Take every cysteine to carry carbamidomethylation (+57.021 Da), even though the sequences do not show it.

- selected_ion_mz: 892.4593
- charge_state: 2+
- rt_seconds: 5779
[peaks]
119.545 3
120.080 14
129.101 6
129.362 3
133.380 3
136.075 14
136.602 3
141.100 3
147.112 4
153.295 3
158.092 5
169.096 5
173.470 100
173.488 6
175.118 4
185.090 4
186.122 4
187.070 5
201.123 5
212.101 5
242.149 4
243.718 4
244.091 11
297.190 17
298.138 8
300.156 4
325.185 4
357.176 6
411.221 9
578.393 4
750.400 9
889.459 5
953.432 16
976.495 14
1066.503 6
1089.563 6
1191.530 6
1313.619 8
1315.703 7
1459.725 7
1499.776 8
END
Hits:
1) GPGIFFVIPCTDSFVK, probability 0.90
Formula: C85H126N18O22S | Monoisotopic mass: 1782.9015 Da | Mass error: +1.4 ppm | Matched intensity: 20% | Measured neutral mass: 1782.904 Da | Stretches of unproven order: G1-G3, F5-I8, P9-V15
Marked peaks:
| m/z | ion |
|---|---|
| 297.190 | a4 |
| 953.432 | y8 |
| 120.080 | immonium F |
| 1459.725 | y12 |
| 129.101 | y1-H2O |
| 212.101 | b3 |
| 325.185 | b4 |
| 147.112 | y1 |

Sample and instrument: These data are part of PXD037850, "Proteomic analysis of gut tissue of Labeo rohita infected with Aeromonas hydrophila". The sample analysed here came from Labeo rohita. Sample details: material: intestine tissue; treatment: vehicle (PBS injection); time: 48 hours post infection. The digestion used trypsin. Spectra were recorded on Orbitrap Fusion using HCD fragmentation.